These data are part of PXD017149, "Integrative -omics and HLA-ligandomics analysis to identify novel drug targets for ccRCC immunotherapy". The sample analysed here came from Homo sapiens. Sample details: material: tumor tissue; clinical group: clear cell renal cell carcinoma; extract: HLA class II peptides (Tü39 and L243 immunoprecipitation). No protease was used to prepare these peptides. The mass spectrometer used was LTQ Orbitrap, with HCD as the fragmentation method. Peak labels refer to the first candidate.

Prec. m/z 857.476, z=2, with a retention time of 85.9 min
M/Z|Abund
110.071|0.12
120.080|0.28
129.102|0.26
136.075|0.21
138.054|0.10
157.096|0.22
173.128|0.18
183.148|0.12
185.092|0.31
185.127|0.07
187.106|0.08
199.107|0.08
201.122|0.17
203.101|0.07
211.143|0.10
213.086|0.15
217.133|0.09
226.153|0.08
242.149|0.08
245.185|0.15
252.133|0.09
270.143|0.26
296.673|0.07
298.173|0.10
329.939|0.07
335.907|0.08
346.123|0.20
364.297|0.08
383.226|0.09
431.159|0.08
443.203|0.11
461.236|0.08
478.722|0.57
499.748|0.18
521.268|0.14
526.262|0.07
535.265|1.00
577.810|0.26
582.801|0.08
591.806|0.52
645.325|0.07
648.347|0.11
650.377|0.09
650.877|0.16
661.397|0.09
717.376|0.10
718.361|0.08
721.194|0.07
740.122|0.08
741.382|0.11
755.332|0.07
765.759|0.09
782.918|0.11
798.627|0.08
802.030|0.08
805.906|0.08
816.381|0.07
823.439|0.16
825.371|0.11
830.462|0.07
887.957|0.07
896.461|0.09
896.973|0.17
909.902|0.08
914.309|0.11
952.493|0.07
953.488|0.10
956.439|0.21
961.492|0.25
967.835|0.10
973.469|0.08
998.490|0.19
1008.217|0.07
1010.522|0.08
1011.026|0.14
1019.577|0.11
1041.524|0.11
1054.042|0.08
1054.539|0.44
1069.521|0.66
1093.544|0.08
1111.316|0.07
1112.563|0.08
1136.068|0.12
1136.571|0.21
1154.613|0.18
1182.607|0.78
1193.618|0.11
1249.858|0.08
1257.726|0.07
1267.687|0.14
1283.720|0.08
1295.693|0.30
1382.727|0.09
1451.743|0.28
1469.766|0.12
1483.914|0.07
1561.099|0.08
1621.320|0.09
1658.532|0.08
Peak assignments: y2 (245.185) | b2 (211.143) | b3 (298.173) | b7 (741.382) | b9 (998.490) | b9^2 (499.748) | b10 (1069.521) | b10^2 (535.265) | b11 (1182.607) | b11^2 (591.806) | b12 (1295.693) | b12^2 (648.347) | b13 (1382.727) | b14 (1469.766) | b10-H2O^2 (526.262) | b11-H2O^2 (582.801) | b14-H2O (1451.743) | b15-H2O^2 (782.918) | a2 (183.148) | a10 (1041.524) | a11 (1154.613) | a12 (1267.687) | int(TDE) (346.123)
Candidates:
1) LPSARTDEQALLSSIL, probability 0.99
Calculated mass: 1712.9309 Da
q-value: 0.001
Species: Homo sapiens